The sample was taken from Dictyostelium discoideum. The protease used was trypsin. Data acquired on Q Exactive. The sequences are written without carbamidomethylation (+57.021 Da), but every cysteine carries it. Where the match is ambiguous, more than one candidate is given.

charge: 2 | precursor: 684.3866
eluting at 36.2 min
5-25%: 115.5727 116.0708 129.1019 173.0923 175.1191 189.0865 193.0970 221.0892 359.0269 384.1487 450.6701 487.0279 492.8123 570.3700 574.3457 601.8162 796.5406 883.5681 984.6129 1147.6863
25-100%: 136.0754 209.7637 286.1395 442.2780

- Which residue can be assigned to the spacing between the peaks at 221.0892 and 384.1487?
  The match is tyrosine (Y): gap 163.0595, residue mass 163.0633.

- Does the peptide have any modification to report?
  The answer is no.

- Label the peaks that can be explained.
  175.1191 y1 +R
442.2780 y4 +PGL
570.3700 y5 +K
796.5406 y7 +LI
883.5681 y8 +S
984.6129 y9 +T
492.8123 y9 2+
1147.6863 y10 +Y
574.3457 y10 2+
221.0892 b2 +GY
384.1487 b3 +Y
193.0970 a2
189.0865 TS internal
136.0754 Imm-Y

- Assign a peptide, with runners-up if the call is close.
  GYYTSLIKPGLR, secure, 99%

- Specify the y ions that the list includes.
  y1, y4, y5, y7, y8, y9 and y10.

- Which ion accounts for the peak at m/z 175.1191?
  The annotation at m/z 175.1191 is y1, which stands for the last residue (R), charge 1+.

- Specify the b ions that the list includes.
  b2 and b3.

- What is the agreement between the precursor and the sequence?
  By calculation the m/z is 684.3877, which means an error of -1.6 ppm.